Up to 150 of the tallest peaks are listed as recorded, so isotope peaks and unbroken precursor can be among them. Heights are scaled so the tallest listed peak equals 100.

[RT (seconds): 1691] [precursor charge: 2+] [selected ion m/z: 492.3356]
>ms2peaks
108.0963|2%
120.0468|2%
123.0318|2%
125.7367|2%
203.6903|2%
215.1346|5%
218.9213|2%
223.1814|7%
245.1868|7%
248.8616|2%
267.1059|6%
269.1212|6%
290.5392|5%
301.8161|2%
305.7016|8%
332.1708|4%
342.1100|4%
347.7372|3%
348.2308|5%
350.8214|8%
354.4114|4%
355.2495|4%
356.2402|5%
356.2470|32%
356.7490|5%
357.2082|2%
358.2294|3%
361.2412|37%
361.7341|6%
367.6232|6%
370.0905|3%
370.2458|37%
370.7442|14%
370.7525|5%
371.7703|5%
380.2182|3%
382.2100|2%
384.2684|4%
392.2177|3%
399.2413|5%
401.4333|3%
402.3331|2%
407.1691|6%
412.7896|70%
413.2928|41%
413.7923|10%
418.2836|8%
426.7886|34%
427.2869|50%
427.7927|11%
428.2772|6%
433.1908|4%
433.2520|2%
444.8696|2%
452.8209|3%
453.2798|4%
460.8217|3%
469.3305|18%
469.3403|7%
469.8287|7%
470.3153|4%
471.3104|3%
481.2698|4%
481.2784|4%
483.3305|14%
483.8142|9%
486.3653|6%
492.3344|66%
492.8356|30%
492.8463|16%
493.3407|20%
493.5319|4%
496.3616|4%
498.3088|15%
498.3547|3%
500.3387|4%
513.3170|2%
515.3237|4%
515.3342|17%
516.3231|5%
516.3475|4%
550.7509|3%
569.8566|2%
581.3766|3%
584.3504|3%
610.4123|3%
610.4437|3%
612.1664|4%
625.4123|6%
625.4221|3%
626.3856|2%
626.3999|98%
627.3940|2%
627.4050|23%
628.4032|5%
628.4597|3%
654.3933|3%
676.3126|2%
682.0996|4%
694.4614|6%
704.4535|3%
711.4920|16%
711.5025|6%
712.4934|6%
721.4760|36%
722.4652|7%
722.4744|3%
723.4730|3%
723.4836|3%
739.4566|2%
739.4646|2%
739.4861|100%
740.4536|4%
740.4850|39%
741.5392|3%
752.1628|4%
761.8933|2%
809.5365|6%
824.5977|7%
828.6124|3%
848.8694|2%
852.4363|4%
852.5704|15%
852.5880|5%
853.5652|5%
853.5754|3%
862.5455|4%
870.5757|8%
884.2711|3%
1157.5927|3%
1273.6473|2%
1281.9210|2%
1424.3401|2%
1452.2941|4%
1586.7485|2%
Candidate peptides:
1. IERVKLLL - very strong
Modifications: none; Elemental formula: C46H86N12O11; Monoisotopic mass: 982.6539 Da; Precursor mass error: +2.8 ppm; Intensity explained: 52%; Bonds covered: 7 of 7; Measured neutral mass: 982.657 Da; Residues the ladder does not order: none
Explained peaks: 245.1868 (y_2), 361.2412 (b_6-H2O++), 361.7341 (b_6-NH3++), 370.2458 (b_6++), 370.7442 (b_6++ M+1), 382.2100 (b_3-NH3), 399.2413 (b_3), 426.7886 (b_7++), 469.3403 (y_4-NH3), 481.2784 (b_4-NH3), 483.3305 (parent-H2O++), 486.3653 (y_4), 492.3344 (parent++), 492.8356 (parent++ M+1), 493.3407 (parent++ M+2), 498.3088 (b_4), 513.3170 (int. ERVK), 626.3999 (b_5), 627.4050 (b_5 M+1), 628.4032 (b_5 M+2), 711.4920 (a_6), 712.4934 (a_6 M+1), 721.4760 (b_6-H2O), 722.4652 (b_6-NH3), 722.4744 (b_6-H2O M+1), 723.4730 (b_6-NH3 M+1), 723.4836 (b_6-H2O M+2), 739.4861 (b_6), 740.4850 (b_6 M+1), 741.5392 (y_6), 852.5704 (b_7), 853.5754 (b_7 M+1), 870.5757 (y_7)

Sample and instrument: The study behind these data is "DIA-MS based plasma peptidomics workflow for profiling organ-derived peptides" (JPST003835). Organism(s): Mus musculus. Sample conditions: material: plasma; extract: endogenous peptide extract. Digestion enzyme: none used. Note that the instrument was timsTOF HT.